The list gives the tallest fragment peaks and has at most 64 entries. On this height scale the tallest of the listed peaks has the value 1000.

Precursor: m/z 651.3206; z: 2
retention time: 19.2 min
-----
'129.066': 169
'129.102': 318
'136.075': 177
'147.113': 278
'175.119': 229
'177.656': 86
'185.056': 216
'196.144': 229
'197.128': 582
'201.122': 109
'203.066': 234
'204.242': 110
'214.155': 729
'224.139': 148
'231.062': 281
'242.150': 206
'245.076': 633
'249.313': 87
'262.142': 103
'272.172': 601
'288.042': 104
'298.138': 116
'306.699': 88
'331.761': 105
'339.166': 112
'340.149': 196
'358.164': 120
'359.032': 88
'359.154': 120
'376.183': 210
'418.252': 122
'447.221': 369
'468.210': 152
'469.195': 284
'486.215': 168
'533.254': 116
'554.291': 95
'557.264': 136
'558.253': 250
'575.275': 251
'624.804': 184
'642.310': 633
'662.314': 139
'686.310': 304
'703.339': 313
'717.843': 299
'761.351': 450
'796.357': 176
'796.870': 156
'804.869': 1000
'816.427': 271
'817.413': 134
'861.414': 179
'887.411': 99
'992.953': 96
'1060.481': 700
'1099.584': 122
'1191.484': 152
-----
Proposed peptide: QIDELQQANDK (99%)
Modified residues: none
Elemental formula: C53H88N16O22
Calculated monoisotopic mass: 1300.6259 Da
Precursor mass error: +0.6 ppm
Intensity explained: 50%
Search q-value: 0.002
Neutral mass: 1300.627 Da
Residues the ladder does not order: Q1-I2, D3-E4
Interpreted peaks:
-----
'129.066': 169 unknown
'129.102': 318 y1-H2O
'136.075': 177 unknown
'147.113': 278 y1
'175.119': 229 unknown
'177.656': 86 unknown
'185.056': 216 unknown
'196.144': 229 unknown
'197.128': 582 unknown
'201.122': 109 unknown
'203.066': 234 unknown
'204.242': 110 unknown
'214.155': 729 a2
'224.139': 148 b2-H2O
'231.062': 281 unknown
'242.150': 206 b2
'245.076': 633 int. DE
'249.313': 87 unknown
'262.142': 103 y2
'272.172': 601 unknown
'288.042': 104 unknown
'298.138': 116 unknown
'306.699': 88 unknown
'331.761': 105 unknown
'339.166': 112 b3-H2O
'340.149': 196 b3-NH3
'358.164': 120 int. IDE
'359.032': 88 unknown
'359.154': 120 y3-NH3
'376.183': 210 y3
'418.252': 122 unknown
'447.221': 369 y4
'468.210': 152 b4-H2O
'469.195': 284 b4-NH3
'486.215': 168 b4
'533.254': 116 unknown
'554.291': 95 unknown
'557.264': 136 y5-H2O
'558.253': 250 y5-NH3
'575.275': 251 y5
'624.804': 184 unknown
'642.310': 633 prec-H2O++
'662.314': 139 unknown
'686.310': 304 y6-NH3
'703.339': 313 y6
'717.843': 299 unknown
'761.351': 450 unknown
'796.357': 176 unknown
'796.870': 156 unknown
'804.869': 1000 unknown
'816.427': 271 y7
'817.413': 134 unknown
'861.414': 179 unknown
'887.411': 99 unknown
'992.953': 96 unknown
'1060.481': 700 y9
'1099.584': 122 unknown
'1191.484': 152 unknown
-----

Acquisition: Proteins were proteolysed with trypsin. Precursors were fragmented using HCD; instrument: Orbitrap Exploris 480.